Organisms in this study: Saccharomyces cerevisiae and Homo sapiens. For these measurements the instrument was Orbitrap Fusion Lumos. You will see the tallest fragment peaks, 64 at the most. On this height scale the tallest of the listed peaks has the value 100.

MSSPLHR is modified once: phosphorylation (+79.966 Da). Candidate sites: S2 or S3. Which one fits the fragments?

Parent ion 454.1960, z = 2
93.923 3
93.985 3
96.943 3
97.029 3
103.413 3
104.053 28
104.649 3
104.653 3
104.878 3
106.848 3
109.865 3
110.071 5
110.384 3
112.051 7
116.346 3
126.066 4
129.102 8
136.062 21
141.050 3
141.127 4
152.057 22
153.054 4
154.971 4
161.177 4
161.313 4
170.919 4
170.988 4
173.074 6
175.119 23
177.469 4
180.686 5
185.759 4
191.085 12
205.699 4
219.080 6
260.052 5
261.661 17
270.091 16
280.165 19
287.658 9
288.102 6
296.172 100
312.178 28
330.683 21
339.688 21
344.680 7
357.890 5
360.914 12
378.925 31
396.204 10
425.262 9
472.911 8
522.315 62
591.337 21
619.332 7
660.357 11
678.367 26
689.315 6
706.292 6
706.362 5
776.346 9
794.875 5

Answer: S3 (MSS(+79.97)PLHR). Localization to S3 is in line with b2 at 219.080 and y5 at 689.315; localization to S2 is not.

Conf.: 99%
Labelled peaks: 175.119 = y1; 312.178 = y2; 425.262 = y3; 522.315 = y4; 261.661 = y4++; 689.315 = y5; 776.346 = y6; 219.080 = b2; 591.337 = y5-H3PO4; 296.172 = y5-H3PO4++; 678.367 = y6-H3PO4; 339.688 = y6-H3PO4++; 288.102 = b3-H3PO4; 191.085 = a2; 104.053 = imm M; 110.071 = imm H